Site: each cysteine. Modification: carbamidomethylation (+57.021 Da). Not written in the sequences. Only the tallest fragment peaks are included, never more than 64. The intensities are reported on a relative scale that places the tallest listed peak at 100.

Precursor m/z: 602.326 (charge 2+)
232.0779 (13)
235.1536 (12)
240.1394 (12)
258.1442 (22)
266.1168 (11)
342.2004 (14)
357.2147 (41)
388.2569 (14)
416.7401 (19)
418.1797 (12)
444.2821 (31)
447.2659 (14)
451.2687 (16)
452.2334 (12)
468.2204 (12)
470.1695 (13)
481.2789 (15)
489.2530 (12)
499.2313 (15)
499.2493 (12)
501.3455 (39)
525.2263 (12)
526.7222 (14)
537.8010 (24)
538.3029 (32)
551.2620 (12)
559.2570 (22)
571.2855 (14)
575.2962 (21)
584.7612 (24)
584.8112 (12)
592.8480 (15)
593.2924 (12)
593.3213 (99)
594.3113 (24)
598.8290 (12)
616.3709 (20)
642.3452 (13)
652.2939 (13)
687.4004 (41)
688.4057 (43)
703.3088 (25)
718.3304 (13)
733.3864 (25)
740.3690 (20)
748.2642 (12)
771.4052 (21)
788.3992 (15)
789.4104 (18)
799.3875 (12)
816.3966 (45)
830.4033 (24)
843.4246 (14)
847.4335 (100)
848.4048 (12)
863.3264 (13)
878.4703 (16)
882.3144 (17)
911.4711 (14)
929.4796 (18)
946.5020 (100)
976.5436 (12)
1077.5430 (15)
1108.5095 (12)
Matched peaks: y3+ (388.2569), y4+ (501.3455), y5+ (616.3709), y6+ (687.4004), y7+ (847.4335), y8+ (946.5020), y9++ (537.8010), b2+ (258.1442), b3+ (357.2147), b6+ (703.3088), b7+ (816.3966), b8+ (929.4796), y7-NH3+ (830.4033), b4-H2O+ (499.2313), b8-H2O+ (911.4711), a7+ (788.3992), precursor-H2O++ (593.3213), internal CA (232.0779), internal DLI (342.2004), y9++ M+1 (538.3029)
Peptide call: EKVCADLIQK (0.99)
Mods: only the fixed ones
Monoisotopic mass: 1202.6329 Da
Bond coverage: 8 of 9
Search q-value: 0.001
Measured neutral mass: 1202.637 Da
Cleavage: one end was not made by the enzyme
Stretches of unproven order: Q9-K10

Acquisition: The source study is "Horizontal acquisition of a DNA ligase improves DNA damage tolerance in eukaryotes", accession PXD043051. Source species: Adineta vaga. Sample conditions: material: whole animal soluble protein extract. Enzyme: trypsin. Tandem mass spectra were obtained on timsTOF Pro.